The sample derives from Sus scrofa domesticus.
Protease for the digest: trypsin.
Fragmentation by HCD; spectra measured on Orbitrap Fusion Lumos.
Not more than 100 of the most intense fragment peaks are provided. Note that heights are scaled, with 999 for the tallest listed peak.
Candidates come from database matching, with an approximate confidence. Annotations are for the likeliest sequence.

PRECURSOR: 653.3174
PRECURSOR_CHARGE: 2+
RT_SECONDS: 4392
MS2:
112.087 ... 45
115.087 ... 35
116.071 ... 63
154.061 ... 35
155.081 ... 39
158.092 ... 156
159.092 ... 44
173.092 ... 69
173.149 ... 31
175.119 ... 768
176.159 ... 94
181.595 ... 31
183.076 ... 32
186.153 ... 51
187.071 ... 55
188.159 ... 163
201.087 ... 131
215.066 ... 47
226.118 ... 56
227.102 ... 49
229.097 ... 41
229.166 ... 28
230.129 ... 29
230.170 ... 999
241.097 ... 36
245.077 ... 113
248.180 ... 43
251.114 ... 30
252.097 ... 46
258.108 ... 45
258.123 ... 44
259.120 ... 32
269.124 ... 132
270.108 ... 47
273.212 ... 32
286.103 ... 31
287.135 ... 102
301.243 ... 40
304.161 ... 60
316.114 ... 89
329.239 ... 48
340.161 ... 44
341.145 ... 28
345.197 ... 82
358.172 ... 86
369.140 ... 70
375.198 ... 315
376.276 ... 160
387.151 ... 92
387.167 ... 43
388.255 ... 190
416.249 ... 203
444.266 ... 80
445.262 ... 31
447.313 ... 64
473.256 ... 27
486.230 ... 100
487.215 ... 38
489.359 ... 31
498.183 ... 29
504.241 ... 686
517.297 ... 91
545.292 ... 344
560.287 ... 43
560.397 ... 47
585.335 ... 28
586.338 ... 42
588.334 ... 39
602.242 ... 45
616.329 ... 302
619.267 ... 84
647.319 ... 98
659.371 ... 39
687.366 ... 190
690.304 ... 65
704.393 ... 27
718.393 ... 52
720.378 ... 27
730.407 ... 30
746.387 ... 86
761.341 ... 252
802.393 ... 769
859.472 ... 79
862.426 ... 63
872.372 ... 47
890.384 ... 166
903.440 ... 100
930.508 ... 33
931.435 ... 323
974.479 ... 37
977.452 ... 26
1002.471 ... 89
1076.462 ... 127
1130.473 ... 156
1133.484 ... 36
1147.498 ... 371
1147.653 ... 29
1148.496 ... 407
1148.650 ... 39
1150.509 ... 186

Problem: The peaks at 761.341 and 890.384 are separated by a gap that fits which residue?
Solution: Here the gap is 129.043, a match for glutamate (E) with its residue mass of 129.043.

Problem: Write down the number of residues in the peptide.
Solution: The peptide has 9 residues.

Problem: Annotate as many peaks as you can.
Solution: 175.119 is y(1) +R, 304.161 is y(2) +E, 375.198 is y(3) +A, 504.241 is y(4) +E, 619.267 is y(5) +D, 690.304 is y(6) +A, 761.341 is y(7) +A, 890.384 is y(8) +E, 416.249 is b(1) +[TMT6plex]-W, 545.292 is b(2) +E, 616.329 is b(3) +A, 687.366 is b(4) +A, 802.393 is b(5) +D, 931.435 is b(6) +E, 1002.471 is b(7) +A, 158.092 is y(1)-NH3, 287.135 is y(2)-NH3, 358.172 is y(3)-NH3, 486.230 is y(4)-H2O, 487.215 is y(4)-NH3, 602.242 is y(5)-NH3, 872.372 is y(8)-H2O, 388.255 is a(1), 517.297 is a(2), 588.334 is a(3), 659.371 is a(4), 903.440 is a(6), 974.479 is a(7), 173.092 is int. EA-CO, 183.076 is int. EA-H2O, 187.071 is int. AD, 201.087 is int. EA, 245.077 is int. DE, 258.108 is int. AAD, 316.114 is int. ADE, 387.151 is int. EAAD, 112.087 is imm R-NH3, 159.092 is imm W, 230.170 is whole tag

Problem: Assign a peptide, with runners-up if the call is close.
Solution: [TMT6plex]-WEAADEAER (0.99)
Probably mixed in: [TMT6plex]-DQSSVLAK[TMT6plex] (2+, m/z 653.39): 376.276 is y(1), 447.313 is y(2), 473.256 is b(2), 560.287 is b(3), 560.397 is y(3), 647.319 is b(4), 746.387 is b(5), 859.472 is b(6), 930.508 is b(7)